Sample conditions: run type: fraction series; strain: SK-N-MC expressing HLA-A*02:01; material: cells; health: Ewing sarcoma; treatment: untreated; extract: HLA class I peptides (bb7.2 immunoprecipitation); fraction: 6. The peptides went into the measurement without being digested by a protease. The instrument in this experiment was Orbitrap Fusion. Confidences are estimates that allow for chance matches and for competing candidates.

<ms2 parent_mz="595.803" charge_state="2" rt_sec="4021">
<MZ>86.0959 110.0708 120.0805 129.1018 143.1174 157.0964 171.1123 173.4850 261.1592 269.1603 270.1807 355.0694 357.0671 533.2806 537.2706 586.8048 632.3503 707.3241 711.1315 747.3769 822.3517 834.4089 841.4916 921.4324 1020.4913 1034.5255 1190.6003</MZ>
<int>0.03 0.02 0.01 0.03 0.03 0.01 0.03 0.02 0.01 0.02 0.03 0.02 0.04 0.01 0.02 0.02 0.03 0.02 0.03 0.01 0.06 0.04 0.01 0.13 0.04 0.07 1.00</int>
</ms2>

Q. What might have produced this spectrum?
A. GLVVDWDHHL 0.99

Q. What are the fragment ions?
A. imm L/I (86.0959) | imm H (110.0708) | a2 (143.1174) | b2 (171.1123) | y2 (269.1603) | b3 (270.1807) | y5 (707.3241) | y6 (822.3517) | y8 (1020.4913) | p (1190.6003)